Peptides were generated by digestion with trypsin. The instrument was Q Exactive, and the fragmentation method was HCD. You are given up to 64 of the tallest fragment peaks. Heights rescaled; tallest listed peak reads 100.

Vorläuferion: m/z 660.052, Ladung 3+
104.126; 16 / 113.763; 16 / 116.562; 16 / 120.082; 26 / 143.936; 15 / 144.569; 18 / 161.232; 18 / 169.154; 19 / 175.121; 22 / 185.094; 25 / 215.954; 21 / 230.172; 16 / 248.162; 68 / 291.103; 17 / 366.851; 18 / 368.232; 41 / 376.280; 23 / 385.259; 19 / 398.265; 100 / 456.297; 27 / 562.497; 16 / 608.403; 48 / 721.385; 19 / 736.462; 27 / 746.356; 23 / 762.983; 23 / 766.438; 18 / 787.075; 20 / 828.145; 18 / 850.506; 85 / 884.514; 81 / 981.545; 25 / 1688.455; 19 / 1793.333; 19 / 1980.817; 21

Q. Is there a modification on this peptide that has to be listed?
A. Yes, it carries a TMT 6/10/11-plex tag on the N-terminus.

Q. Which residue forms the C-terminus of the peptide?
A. Arginine, written R.

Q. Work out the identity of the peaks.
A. [(175.121, "y1"), (185.094, "internal PS"), (230.172, "cleaved tag"), (368.232, "y3-17"), (385.259, "y3"), (398.265, "b2"), (456.297, "y4"), (608.403, "b4"), (736.462, "b5"), (850.506, "b6"), (884.514, "y8"), (981.545, "b7")]

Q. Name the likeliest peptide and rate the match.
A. (tmt)-PAPLQNMLPSLMAPLR - 0.99

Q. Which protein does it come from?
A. Collagen alpha-3(VI) chain (Col6a3, E9PWQ3, Mus musculus), residues 609 to 624.

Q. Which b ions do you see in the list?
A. b2, b4, b5, b6 and b7.

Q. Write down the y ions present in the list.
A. y1, y3, y4 and y8.